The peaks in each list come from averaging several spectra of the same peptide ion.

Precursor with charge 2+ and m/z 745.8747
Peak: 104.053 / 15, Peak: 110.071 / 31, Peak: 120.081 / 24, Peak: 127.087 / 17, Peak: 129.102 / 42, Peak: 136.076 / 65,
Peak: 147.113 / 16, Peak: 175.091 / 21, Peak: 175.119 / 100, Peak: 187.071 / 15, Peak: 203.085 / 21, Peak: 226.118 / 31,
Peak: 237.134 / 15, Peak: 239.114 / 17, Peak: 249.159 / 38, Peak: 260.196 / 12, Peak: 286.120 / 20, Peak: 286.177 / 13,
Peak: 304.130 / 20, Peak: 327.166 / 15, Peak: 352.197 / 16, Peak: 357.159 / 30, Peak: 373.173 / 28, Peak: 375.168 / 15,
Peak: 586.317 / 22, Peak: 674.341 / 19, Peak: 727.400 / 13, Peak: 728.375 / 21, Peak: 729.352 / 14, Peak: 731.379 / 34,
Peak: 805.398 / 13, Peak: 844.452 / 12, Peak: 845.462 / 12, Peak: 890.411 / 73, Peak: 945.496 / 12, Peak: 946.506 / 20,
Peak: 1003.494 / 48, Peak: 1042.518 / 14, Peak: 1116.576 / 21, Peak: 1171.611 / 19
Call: AMTALISEQHYAR, 0.99
Modified residues: none | Formula: C64H103N19O20S | Cleavages seen: 7 of 12 | Protein's organism: Escherichia coli | Order not shown by the fragments: A1-M2, S7-E8, Q9-A12
Explained peaks: 175.12 (y1), 674.34 (y5), 890.41 (y7), 1003.49 (y8), 1116.58 (y9), 203.09 (b2), 304.13 (b3), 375.17 (b4), 286.12 (b3-H2O), 357.16 (b4-H2O), 175.09 (a2), 286.18 (internal TAL), 104.05 (Imm-M), 110.07 (Imm-H), 136.08 (Imm-Y)

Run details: Sampled organism(s): Escherichia coli. Fragmented by HCD.